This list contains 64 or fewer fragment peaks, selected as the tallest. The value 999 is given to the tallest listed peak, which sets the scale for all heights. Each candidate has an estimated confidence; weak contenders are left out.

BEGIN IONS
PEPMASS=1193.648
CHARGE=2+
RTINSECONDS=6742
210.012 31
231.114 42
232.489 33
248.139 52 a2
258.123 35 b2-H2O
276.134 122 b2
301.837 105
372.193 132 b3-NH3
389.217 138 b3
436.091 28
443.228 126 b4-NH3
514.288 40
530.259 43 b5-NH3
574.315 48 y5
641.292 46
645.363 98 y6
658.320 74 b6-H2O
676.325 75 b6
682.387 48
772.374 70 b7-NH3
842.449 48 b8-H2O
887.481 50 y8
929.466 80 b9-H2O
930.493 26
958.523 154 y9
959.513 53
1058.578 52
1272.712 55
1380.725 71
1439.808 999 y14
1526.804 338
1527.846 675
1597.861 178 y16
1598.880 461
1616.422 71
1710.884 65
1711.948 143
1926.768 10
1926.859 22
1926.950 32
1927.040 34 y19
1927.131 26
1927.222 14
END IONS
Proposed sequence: QFLASELASPATLVAELAQAEVK (fairly high)
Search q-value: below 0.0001; Neutral mass: 2385.281 Da; Residues whose order the peaks leave open: Q1-F2, S5-E6, A8-S9, P10-V14, E16-L17, Q19-K23

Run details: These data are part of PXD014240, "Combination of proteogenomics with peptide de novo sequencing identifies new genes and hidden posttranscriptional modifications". The sample analysed here came from Sordaria macrospora. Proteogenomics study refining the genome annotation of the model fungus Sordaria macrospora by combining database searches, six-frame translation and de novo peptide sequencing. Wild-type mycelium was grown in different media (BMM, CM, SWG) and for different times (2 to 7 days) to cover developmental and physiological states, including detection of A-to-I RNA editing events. Experimental condition: strain: R19027 (wild type); genotype: wild type; genome: PRJNA391581; material: mycelium; time: 7 days; medium: BMM liquid medium; method: trypsin digestion, pH 8. Peptides were produced with trypsin as the protease.